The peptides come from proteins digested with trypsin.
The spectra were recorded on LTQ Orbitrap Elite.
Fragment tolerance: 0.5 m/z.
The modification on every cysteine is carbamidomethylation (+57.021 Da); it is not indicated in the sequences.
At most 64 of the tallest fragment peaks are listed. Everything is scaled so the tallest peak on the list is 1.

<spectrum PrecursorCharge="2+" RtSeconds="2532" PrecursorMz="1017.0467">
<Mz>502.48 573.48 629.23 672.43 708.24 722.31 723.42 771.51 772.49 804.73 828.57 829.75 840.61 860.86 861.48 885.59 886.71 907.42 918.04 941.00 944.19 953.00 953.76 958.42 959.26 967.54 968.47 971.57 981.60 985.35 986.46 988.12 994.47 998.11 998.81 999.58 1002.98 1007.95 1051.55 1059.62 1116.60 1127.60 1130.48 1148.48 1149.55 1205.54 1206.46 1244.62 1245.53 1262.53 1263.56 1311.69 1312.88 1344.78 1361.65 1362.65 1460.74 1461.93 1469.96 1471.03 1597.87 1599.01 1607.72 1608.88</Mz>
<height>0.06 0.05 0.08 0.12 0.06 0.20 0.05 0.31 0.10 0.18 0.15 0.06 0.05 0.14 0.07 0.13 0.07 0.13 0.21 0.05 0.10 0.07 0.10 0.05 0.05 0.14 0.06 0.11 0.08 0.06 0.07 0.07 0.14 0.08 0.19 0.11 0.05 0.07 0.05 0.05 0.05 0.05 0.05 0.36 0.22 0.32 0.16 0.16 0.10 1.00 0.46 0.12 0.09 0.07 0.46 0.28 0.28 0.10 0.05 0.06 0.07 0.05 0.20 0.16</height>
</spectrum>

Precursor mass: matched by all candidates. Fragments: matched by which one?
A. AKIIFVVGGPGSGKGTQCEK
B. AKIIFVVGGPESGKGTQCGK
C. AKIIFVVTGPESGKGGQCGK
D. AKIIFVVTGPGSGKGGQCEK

Chosen: A (AKIIFVVGGPGSGKGTQCEK).

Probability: 0.99
Marked peaks:
* 1262.53 = y13
* 1263.56 = y13 isotope
* 1361.65 = y14
* 1148.48 = y11
* 1205.54 = y12
* 771.51 = b7
* 1460.74 = y15
* 1362.65 = y14 isotope
* 1149.55 = y11 isotope
* 722.31 = y6
* 1607.72 = y16
* 804.73 = y16²⁺
* 1206.46 = y12 isotope
* 1244.62 = y13-H2O
* 1608.88 = y16 isotope
* 828.57 = b8
* 994.47 = y9
* 860.86 = y17²⁺
* 885.59 = b9
* 907.42 = y8
* 672.43 = b6
* 1311.69 = b14
* 772.49 = b7 isotope
* 944.19 = b19²⁺
* 1461.93 = y15 isotope
* 1312.88 = b14 isotope
* 981.60 = y19²⁺
* 886.71 = b9 isotope
* 1007.95 = precursor-H2O²⁺
* 1597.87 = b17
* 829.75 = b8 isotope
* 723.42 = y6 isotope
* 1599.01 = b17 isotope
* 573.48 = b5
* 1051.55 = y10
* 1130.48 = y11-H2O
* 1469.96 = b16